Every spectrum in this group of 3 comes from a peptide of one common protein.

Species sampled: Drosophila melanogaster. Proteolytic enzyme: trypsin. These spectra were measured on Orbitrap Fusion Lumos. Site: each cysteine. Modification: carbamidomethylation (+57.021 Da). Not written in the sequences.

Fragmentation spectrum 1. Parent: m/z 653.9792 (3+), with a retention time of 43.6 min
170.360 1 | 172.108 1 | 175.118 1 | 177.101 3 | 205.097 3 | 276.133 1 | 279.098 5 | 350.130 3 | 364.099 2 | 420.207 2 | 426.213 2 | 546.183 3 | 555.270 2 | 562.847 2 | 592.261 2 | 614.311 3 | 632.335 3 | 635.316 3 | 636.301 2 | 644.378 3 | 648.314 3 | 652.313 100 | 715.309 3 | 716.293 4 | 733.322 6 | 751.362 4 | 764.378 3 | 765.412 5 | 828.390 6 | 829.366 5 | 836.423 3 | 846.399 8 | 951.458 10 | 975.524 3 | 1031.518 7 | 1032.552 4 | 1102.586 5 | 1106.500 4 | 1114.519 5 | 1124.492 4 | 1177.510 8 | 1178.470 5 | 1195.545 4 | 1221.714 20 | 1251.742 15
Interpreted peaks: y5 at 652.313; y8 at 951.458; b11-H2O at 1177.510; b8 at 846.399; b8-H2O at 828.390; b7 at 733.322; internal-YD at 279.098; y6 at 765.412; y9 at 1114.519; b8-NH3 at 829.366; b11 at 1195.545; b7-NH3 at 716.293; b10-H2O at 1106.500; b10 at 1124.492; prec-NH3³⁺ at 648.314; b5-NH3 at 546.183; y7 at 836.423; y3-NH3²⁺ at 205.097; b7-H2O at 715.309; y10²⁺ at 614.311; y3 at 426.213; y4 at 555.270; a2 at 172.108; y1 at 175.118
Proposed peptide: QASM(+15.99)ELGLYDAIPENHR (99%)

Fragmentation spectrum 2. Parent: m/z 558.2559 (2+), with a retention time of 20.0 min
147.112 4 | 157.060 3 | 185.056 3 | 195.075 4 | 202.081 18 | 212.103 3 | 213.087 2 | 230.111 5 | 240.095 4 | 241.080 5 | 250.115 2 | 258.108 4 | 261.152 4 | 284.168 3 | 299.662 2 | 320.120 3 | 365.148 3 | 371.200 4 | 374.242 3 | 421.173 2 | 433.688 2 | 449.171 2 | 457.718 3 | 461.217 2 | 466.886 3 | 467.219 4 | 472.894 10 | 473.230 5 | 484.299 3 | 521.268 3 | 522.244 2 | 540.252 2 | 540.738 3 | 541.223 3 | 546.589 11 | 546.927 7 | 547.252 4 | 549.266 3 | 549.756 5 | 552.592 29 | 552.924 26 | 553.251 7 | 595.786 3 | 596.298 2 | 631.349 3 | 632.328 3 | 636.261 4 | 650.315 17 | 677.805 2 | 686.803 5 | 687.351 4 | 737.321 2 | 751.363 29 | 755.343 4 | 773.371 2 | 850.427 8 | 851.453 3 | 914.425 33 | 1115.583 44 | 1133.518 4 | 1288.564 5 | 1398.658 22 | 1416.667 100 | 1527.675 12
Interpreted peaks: y7 at 914.425; y6 at 751.363; b2 at 202.081; y5 at 650.315; y7-CH4SO at 850.427; y1 at 147.112; y2 at 261.152; b2-NH3 at 185.056; y7²⁺ at 457.718; b3 at 365.148; y3 at 374.242; y4 at 521.268; b4-NH3 at 449.171
Proposed peptide: SNYTEM(+15.99)LNK (99%)

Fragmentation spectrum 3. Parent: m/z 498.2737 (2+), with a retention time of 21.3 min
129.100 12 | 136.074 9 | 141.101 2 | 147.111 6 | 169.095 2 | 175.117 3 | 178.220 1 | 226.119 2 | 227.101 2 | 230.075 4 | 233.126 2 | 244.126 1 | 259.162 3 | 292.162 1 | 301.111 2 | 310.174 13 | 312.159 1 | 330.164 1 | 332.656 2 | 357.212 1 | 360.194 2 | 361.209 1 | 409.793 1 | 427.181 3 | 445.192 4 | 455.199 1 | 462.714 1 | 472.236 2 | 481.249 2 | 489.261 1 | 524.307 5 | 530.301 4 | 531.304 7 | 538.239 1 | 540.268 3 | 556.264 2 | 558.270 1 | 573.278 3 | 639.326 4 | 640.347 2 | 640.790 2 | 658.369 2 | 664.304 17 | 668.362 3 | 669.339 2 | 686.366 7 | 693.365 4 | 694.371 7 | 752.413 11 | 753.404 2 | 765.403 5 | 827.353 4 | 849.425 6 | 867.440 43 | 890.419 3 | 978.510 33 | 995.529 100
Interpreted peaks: prec at 995.529; y7 at 867.440; y2 at 310.174; y1-H2O at 129.100; y6 at 752.413; Imm-Y at 136.074; b6 at 686.366; b7 at 849.425; y1 at 147.111; y4 at 524.307; y5 at 639.326; internal-DIDT at 445.192; b5 at 573.278; b6-H2O at 668.362; b6-NH3 at 669.339; b2-NH3 at 227.101; a6 at 658.369; b4 at 472.236; b2-H2O at 226.119; b5-NH3 at 556.264; b2 at 244.126; prec-H2O²⁺ at 489.261; b3 at 357.212; internal-IDT at 330.164; y2-H2O at 292.162
Proposed peptide: KDIDTIYK (99%)
Probable co-eluting peptide: NDAYGIGQR [z=2] - y1 at 175.117; b2 at 230.075; b3 at 301.111; y3 at 360.194; y5 at 530.301; y6 at 693.365

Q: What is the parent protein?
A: Gag protein (gag, O96739).

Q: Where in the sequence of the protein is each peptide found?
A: SNYTEMLNK (148-156), KDIDTIYK (177-184), QASMELGLYDAIPENHR (187-203).

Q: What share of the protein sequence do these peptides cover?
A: 10%, that is 34 of 347 residues.